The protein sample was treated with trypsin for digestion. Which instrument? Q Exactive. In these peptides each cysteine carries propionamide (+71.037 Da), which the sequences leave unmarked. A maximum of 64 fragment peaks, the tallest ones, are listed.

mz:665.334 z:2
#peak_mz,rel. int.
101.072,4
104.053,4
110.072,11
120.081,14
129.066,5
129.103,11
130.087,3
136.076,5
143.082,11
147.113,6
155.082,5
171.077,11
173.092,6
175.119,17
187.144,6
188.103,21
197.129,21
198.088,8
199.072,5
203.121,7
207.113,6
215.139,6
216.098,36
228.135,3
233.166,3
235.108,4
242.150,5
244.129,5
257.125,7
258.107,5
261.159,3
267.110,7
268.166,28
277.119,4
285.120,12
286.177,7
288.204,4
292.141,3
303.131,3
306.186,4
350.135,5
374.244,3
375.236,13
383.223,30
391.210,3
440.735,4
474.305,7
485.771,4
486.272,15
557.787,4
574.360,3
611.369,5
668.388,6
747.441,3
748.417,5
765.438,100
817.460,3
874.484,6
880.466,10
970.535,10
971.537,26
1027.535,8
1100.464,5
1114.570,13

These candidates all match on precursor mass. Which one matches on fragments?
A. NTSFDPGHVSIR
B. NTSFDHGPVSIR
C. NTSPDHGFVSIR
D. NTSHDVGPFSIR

(A)

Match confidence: firm
Annotation:
- imm. H, 110.072
- imm. F, 120.081
- PG internal, 155.082
- y(1), 175.119
- a(2), 188.103
- b(2)-H2O, 198.088
- b(2)-NH3, 199.072
- SF-CO internal, 207.113
- b(2), 216.098
- SF internal, 235.108
- b(3)-H2O, 285.120
- y(2), 288.204
- PGH internal, 292.141
- b(3), 303.131
- SFD internal, 350.135
- y(3), 375.236
- y(7)(2+), 383.223
- PGHV internal, 391.210
- y(8)(2+), 440.735
- y(4), 474.305
- y(10)(2+), 557.787
- y(5), 611.369
- y(6), 668.388
- y(7)-NH3, 748.417
- y(7), 765.438
- y(8), 880.466
- y(9), 1027.535
- y(10), 1114.570